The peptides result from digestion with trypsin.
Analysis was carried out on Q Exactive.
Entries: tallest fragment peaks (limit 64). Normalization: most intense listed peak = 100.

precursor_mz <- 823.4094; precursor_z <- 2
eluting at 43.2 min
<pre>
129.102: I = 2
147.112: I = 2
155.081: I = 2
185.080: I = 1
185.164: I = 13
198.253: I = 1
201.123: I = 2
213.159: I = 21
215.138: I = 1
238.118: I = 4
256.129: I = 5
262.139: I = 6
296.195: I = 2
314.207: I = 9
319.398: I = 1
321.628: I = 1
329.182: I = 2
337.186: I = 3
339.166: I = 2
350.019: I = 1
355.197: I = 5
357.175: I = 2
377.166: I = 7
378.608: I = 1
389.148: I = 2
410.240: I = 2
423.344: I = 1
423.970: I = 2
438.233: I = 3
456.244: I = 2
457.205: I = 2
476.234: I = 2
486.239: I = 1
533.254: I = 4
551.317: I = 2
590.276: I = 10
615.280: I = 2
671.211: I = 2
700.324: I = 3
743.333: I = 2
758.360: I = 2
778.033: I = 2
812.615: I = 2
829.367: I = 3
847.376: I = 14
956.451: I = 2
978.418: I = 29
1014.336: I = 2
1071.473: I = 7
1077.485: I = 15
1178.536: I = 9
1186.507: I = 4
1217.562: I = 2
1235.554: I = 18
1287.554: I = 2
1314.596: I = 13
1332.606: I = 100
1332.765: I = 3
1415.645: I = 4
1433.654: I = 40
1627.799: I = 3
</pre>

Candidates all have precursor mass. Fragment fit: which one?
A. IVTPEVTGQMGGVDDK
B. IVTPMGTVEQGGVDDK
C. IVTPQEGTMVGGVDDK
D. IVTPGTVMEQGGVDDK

Best fit: D

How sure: firm, 99%
Assignments: 1332.61: y13; 1433.65: y14; 978.42: y9; 213.16: b2; 1235.55: y12; 1077.49: y10; 847.38: y8; 1314.60: y13-H2O; 185.16: a2; 590.28: y6; 314.21: b3; 1178.54: y11; 377.17: y3; 262.14: y2; 256.13: int. TPG; 355.20: int. VTPG; 1415.65: y14-H2O; 533.25: y5; 238.12: int. TPG-H2O; 700.32: y7-H2O; 829.37: y8-H2O; 357.18: int. TPGT; 201.12: int. VT; 476.23: y4; 155.08: int. PG; 147.11: y1; 296.20: b3-H2O; 389.15: int. MEQ; 129.10: y1-H2O; 551.32: b6-H2O; 615.28: int. PGTVME; 486.24: int. PGTVM